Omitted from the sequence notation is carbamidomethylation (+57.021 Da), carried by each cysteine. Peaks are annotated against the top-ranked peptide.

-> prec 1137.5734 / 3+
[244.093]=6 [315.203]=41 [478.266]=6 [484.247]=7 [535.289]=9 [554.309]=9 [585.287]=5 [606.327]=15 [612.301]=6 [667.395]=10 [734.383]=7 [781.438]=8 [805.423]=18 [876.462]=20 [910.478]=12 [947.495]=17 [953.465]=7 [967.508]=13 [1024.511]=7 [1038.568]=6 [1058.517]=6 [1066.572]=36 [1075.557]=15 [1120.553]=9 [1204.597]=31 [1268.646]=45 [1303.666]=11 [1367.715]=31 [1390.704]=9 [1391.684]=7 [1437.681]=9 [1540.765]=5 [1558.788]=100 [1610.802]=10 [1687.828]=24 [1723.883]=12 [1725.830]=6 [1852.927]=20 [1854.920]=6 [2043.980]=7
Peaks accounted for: 315.203 (y3 +PAK), 478.266 (y4 +Y), 535.289 (y5 +G), 606.327 (y6 +A), 734.383 (y7 +Q), 805.423 (y8 +A), 876.462 (y9 +A), 947.495 (y10 +A), 1075.557 (y11 +Q), 1204.597 (y12 +E), 1303.666 (y13 +V), 1390.704 (y14 +S), 1558.788 (y16 +PA), 1687.828 (y17 +E), 2043.980 (y21), 554.309 (b5), 667.395 (b6 +I), 781.438 (b7 +N), 910.478 (b8 +E), 967.508 (b9 +G), 1066.572 (b10 +V), 1268.646 (b12 +AM), 1367.715 (b13 +V), 1610.802 (b16 +GEG), 1723.883 (b17 +I), 1852.927 (b18 +E), 1058.517 (y11-NH3), 1540.765 (y16-H2O), 1038.568 (a10), 244.093 (int(NE)), 612.301 (int(PASVEQ))
Putative peptide: VIGHFINEGVAMVGEGIEPASVEQAAAQAGYPAK
Reliability: 99%
Modified residues: none
Precursor mass error: +0.2 ppm
Explained intensity: 90%
Cleavages seen: 23 of 33
Protein's organism: Streptomyces rimosus
Measured neutral mass: 3409.698 Da
Order not shown by the fragments: V1-F5, A11-M12, G14-G16, P19-A20, P32-K34

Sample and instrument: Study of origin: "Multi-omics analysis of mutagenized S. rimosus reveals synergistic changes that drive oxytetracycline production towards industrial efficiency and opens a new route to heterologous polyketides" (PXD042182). The sample was prepared from Streptomyces rimosus subsp. rimosus. Sample conditions: material: cells. Digested with trypsin. Mass spectrometer used: Q Exactive HF. Multiply charged fragments may be listed at their singly charged m/z, since the data were charge-deconvoluted.